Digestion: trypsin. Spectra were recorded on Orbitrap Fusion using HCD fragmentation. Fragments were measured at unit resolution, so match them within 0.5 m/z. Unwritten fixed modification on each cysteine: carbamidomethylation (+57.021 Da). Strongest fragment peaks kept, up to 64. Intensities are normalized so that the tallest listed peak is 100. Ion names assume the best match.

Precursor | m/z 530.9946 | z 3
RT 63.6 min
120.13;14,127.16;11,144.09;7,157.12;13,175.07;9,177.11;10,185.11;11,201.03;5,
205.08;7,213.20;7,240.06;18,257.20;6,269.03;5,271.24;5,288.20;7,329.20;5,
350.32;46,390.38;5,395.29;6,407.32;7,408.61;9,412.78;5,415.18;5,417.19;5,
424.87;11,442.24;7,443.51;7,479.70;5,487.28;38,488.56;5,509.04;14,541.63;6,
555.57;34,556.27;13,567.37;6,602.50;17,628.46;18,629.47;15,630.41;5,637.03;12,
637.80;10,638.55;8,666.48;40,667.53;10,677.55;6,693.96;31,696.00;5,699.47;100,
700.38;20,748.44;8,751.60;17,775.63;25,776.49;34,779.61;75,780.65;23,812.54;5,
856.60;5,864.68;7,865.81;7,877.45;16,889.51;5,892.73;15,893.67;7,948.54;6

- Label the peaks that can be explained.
  y1+ +R at 175.07; y2+ +L at 288.20; y4+ +AQ at 487.28; y5+ +D at 602.50; y6+ +P at 699.47; y6++ at 350.32; y7+ +L at 812.54; y12++ at 696.00; b5+ at 567.37; b6+ +V at 666.48; b7+ +I at 779.61; b7++ at 390.38; b8+ +L at 892.73; y1-H2O+ at 157.12; y2-NH3+ at 271.24; a6+ at 638.55; b6+ isotope at 667.53; y6+ isotope at 700.38; b7+ isotope at 780.65; b8+ isotope at 893.67

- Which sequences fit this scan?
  {"TVRPLVILPDAQLR": "almost certain"}

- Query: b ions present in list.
  b5, b6, b7 and b8.

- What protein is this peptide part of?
  Peptide deformylase (def, B7KVW5), residues 2 to 15.

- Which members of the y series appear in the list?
  y1, y2, y4, y5, y6, y7 and y12.

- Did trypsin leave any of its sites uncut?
  None were missed.